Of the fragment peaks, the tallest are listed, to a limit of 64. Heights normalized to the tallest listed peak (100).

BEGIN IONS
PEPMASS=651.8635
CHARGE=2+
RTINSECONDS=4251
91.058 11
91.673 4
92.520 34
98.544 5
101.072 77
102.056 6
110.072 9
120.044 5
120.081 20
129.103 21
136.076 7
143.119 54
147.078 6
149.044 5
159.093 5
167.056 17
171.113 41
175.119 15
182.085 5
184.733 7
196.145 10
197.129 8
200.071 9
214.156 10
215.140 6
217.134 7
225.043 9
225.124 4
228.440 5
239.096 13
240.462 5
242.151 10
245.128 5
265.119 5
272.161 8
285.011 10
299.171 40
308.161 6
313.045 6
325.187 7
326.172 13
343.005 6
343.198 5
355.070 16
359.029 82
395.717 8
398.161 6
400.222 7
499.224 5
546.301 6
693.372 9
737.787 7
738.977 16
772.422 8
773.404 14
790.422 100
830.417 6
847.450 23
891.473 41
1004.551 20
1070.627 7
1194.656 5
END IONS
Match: GLQITPFGQSVR
Confidence: 0.99
Not ruled out: none close
Modified residues: none
Calculated monoisotopic mass: 1301.7092 Da
Explained intensity: 48%
Backbone bonds with an ion: 7 of 11
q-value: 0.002
Observed mass: 1301.712 Da
Residues the ladder does not order: G1-L2, G8-V11
Annotated peaks:
175.119  y(1)
546.301  y(5)
693.372  y(6)
790.422  y(7)
395.717  y(7)++
891.473  y(8)
1004.551  y(9)
171.113  b(2)
299.171  b(3)
773.404  y(7)-NH3
143.119  a(2)
325.187  int QIT-H2O
343.198  int QIT
101.072  Q immonium
120.081  F immonium

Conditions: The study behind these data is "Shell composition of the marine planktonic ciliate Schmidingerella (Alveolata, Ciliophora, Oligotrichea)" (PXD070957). Experimental condition: organism: Schmidingerella; strain: SPMC 176; material: shells; medium: artificial seawater with f/2 medium, fed Heterocapsa triquetra and Isochrysis galbana; extract: proteinase K then trypsin digest. Peptides were produced with trypsin as the protease. Instrument used: Q Exactive. Fragmentation used: HCD.